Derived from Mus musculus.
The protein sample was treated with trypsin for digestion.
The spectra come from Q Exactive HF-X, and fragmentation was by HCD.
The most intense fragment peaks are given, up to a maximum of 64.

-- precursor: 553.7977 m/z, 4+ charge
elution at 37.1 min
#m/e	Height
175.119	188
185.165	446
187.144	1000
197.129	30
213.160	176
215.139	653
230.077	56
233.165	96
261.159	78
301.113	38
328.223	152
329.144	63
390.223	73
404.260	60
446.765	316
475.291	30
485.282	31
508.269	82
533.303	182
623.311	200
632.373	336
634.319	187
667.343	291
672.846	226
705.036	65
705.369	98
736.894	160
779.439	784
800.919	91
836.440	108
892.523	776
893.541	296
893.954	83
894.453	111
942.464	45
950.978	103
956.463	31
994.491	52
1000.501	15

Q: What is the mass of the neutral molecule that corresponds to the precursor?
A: It comes to 2211.162 Da, via (m/z − 1.00728) × 4.

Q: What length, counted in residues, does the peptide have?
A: It has 19 residues.

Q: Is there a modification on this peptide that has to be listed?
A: Modifications to report: none.

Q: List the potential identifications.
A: VLVNDAQKVTEGQQERLER (confident, 99%)

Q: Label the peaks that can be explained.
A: y1 175.119, a2 185.165, b2 213.160, int(NDA) 301.113, int(VND) 329.144, y8²⁺ 508.269, y10²⁺ 623.311, y16³⁺ 634.319, y17³⁺ 667.343, y11²⁺ 672.846, y18³⁺ 705.036, y18³⁺ isotope 705.369, y12²⁺ 736.894, y13²⁺ 800.919, y14²⁺ 836.440, y15²⁺ 893.954, y15²⁺ isotope 894.453, y16-NH3²⁺ 942.464, y16²⁺ 950.978, y17²⁺ 1000.501
Further peaks fit a co-eluting peptide: TIIFVETKR, 2+, precursor 553.83. Ions: b2 215.139, b3 328.223, y3 404.260, b4 475.291, y4 533.303, y5 632.373, y6 779.439, y7 892.523